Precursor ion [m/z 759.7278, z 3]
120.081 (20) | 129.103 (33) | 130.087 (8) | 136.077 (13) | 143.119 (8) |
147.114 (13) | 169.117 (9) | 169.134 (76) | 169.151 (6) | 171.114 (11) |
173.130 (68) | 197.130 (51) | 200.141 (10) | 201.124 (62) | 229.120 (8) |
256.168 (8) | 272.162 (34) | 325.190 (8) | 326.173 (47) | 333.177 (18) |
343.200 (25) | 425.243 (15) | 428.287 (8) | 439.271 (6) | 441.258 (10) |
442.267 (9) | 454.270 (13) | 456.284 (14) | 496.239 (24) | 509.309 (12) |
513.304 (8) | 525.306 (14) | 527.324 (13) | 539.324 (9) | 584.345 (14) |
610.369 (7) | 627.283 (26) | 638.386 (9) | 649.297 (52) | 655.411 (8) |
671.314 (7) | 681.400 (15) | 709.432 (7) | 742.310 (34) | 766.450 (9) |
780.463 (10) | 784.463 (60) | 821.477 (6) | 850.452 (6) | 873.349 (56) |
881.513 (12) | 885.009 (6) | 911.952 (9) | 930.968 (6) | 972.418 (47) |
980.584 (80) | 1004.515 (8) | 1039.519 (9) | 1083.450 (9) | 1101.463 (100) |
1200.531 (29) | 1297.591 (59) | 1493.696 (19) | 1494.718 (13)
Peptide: SLAALAKEPVPVEVMDMYGEK (confidence 0.99)
Formula: C101H165N23O32S2 | Calculated mass: 2276.1432 Da | Precursor mass error: +8.0 ppm | Bond coverage: 18 of 20 | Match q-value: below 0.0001 | Order not shown by the fragments: S1-L2, G19-E20
Ion assignments:
120.081 (20) "?" | 129.103 (33) "y1-H2O" | 130.087 (8) "y1-NH3" | 136.077 (13) "Imm-Y" | 143.119 (8) "?" |
147.114 (13) "y1" | 169.117 (9) "?" | 169.134 (76) "int. PV-CO" | 169.151 (6) "?" | 171.114 (11) "?" |
173.130 (68) "a2" | 197.130 (51) "int. PV" | 200.141 (10) "int. AK" | 201.124 (62) "b2" | 229.120 (8) "int. VE" |
256.168 (8) "int. LAA" | 272.162 (34) "b3" | 325.190 (8) "b4-H2O" | 326.173 (47) "int. EPV" | 333.177 (18) "y3" |
343.200 (25) "b4" | 425.243 (15) "int. VPVE" | 428.287 (8) "a5" | 439.271 (6) "?" | 441.258 (10) "b9++" |
442.267 (9) "int. LAKE" | 454.270 (13) "int. KEPV" | 456.284 (14) "b5" | 496.239 (24) "y4" | 509.309 (12) "b6-H2O" |
513.304 (8) "?" | 525.306 (14) "?" | 527.324 (13) "b6" | 539.324 (9) "b11++" | 584.345 (14) "?" |
610.369 (7) "?" | 627.283 (26) "y5" | 638.386 (9) "b7-NH3" | 649.297 (52) "y11++" | 655.411 (8) "b7" |
671.314 (7) "int. PVEVMD" | 681.400 (15) "?" | 709.432 (7) "?" | 742.310 (34) "y6" | 766.450 (9) "b8-H2O" |
780.463 (10) "?" | 784.463 (60) "b8" | 821.477 (6) "?" | 850.452 (6) "?" | 873.349 (56) "y7" |
881.513 (12) "b9" | 885.009 (6) "?" | 911.952 (9) "?" | 930.968 (6) "?" | 972.418 (47) "y8" |
980.584 (80) "b10" | 1004.515 (8) "?" | 1039.519 (9) "?" | 1083.450 (9) "y9-H2O" | 1101.463 (100) "y9" |
1200.531 (29) "y10" | 1297.591 (59) "y11" | 1493.696 (19) "y13" | 1494.718 (13) "?"

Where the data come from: Digest: trypsin. Tandem mass spectra were obtained on Orbitrap Exploris 480 by means of HCD fragmentation.